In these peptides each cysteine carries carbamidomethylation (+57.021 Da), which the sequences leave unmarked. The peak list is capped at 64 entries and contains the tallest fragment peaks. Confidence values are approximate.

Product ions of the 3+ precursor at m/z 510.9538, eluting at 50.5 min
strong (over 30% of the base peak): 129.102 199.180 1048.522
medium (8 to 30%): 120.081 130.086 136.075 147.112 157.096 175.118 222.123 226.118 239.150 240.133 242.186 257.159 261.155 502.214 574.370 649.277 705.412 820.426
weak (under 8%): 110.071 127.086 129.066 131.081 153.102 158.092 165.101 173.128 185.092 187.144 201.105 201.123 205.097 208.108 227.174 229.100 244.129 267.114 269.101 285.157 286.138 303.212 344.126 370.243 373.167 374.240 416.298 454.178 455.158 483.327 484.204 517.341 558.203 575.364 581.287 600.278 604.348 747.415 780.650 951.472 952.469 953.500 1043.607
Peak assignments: 158.092 -> y1-NH3, 175.118 -> y1, 199.180 -> a2, 227.174 -> b2, 303.212 -> y2, 344.126 -> int(PMD), 370.243 -> int(IKQ), 416.298 -> y3, 483.327 -> b4, 517.341 -> y4, 574.370 -> y5, 705.412 -> y6, 820.426 -> y7, 951.472 -> y8, 952.469 -> y8 isotope, 1048.522 -> y9
Best candidate: IIKQPMDMGTIKR (prob. 99%)
Modifications: none
Elemental formula: C66H119N19O18S2
Monoisotopic mass: 1529.8422 Da
Precursor error: -1.7 ppm
Intensity explained: 33%
Bonds covered: 10 of 12
Protein's organism: Homo sapiens

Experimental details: Sample: Homo sapiens. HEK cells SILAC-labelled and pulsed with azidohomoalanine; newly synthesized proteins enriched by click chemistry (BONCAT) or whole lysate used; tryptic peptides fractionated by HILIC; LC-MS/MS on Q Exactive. Sample conditions: material: cultured cells; fraction: HILIC fraction 11. Cleaved with trypsin. The technique used to fragment the peptides was HCD.